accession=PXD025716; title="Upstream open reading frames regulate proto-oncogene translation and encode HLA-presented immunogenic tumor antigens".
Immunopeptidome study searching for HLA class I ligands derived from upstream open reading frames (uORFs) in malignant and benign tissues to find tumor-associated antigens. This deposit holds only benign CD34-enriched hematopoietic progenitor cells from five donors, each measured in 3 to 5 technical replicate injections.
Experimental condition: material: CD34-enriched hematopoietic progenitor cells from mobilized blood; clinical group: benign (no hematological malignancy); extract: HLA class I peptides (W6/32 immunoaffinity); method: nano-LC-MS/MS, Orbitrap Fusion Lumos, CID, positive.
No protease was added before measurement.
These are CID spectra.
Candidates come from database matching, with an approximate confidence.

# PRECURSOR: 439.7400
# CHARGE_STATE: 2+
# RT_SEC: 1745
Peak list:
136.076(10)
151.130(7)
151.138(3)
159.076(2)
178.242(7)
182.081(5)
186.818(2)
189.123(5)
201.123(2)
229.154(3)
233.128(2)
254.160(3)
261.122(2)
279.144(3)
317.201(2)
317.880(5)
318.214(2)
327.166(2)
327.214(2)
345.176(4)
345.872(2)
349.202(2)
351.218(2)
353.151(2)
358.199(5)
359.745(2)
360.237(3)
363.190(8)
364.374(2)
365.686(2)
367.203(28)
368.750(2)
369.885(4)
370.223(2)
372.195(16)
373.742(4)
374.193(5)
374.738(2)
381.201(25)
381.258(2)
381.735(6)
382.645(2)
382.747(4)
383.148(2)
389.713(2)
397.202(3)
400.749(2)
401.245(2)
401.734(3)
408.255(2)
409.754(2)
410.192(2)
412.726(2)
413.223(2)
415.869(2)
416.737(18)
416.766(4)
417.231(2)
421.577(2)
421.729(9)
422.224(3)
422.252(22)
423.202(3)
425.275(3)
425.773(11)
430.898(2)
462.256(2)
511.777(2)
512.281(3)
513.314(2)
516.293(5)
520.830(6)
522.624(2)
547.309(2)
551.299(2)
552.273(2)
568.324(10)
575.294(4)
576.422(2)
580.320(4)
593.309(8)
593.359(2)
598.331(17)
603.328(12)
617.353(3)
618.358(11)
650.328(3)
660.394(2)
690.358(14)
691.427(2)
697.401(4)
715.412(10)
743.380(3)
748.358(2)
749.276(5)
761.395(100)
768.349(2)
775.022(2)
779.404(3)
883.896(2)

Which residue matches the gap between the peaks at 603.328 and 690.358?
The difference is 87.030, which corresponds to serine (S), residue mass 87.032.

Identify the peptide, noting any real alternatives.
YPRVSSAV
Probability: 99%

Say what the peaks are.
189.123  y2
363.190  y4
462.256  y5
618.358  y6
715.412  y7
261.122  b2
516.293  b4
603.328  b5
690.358  b6
761.395  b7
381.201  b7^2+
345.176  y4-18
697.401  y7-18
349.202  y7-18^2+
743.380  b7-18
372.195  b7-18^2+
233.128  a2
159.076  int SA
254.160  int PR
598.331  int PRVSSA
136.076  imm. Y

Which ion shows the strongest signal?
At m/z 761.395: b7, corresponding to the first 7 residues (YPRVSSA), charge 1+.

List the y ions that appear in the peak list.
y2, y4, y5, y6 and y7.

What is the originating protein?
Serine/threonine-protein phosphatase 2A 65 kDa regulatory subunit A alpha isoform (PPP2R1A, P30153), residues 155 to 162.

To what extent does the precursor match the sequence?
Error -0.4 ppm vs. calculated m/z 439.7402.